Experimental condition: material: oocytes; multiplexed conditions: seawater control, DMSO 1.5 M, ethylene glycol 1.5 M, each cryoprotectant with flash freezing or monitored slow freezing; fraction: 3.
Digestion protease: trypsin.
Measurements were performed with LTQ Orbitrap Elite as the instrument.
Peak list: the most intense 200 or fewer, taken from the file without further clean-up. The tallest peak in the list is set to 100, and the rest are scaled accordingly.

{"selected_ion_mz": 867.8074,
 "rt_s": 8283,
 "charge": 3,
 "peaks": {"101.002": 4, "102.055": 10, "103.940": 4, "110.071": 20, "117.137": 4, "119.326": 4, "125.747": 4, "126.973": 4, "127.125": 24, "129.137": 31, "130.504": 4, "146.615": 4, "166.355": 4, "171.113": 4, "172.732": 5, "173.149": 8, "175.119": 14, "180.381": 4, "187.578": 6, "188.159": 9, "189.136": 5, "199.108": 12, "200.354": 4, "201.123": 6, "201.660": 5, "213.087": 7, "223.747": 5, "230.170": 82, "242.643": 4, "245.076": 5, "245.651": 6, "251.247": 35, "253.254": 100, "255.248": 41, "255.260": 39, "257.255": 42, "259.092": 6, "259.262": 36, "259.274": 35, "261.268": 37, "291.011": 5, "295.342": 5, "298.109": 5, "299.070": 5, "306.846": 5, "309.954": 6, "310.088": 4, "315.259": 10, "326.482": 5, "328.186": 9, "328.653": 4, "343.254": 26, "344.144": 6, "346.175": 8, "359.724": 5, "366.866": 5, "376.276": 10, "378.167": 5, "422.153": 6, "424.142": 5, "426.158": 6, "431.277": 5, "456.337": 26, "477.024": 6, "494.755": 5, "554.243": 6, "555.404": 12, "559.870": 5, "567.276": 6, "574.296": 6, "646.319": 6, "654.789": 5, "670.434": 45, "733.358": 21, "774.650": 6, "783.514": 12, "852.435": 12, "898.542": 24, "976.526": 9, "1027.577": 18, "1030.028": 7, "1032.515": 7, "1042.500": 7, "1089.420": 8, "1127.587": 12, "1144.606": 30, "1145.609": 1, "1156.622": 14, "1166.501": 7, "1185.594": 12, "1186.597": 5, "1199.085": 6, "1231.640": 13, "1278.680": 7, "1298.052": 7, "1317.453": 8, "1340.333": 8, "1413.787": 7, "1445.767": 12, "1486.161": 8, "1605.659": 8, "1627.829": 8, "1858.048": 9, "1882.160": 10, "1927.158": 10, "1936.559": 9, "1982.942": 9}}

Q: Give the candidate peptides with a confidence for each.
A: (tmt)-LLVDIDEETLSPEEQK(tmt)ER (99%)

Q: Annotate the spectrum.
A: [(175.119, "y1 +R"), (1144.606, "y7"), (1231.640, "y8 +S"), (1445.767, "y10 +TL"), (852.435, "y12++ +EE"), (343.254, "b1 +(tmt)-L"), (456.337, "b2 +L"), (555.404, "b3 +V"), (670.434, "b4 +D"), (783.514, "b5 +I"), (898.542, "b6 +D"), (1027.577, "b7 +E"), (1156.622, "b8 +E"), (1127.587, "y7-NH3"), (315.259, "a1"), (328.186, "internal LVD"), (344.144, "internal DID"), (102.055, "immonium E"), (230.170, "whole tag"), (127.125, "tag reporter"), (129.137, "tag reporter"), (1145.609, "y7 M+1")]

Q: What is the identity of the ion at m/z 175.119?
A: m/z 175.119, ion y1, the last residue (R), charge 1+.

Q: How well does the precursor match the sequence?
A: Computed m/z 867.8056, giving +2.0 ppm error.

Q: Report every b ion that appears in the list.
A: b1, b2, b3, b4, b5, b6, b7 and b8.

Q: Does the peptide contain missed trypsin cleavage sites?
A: 1, after K16.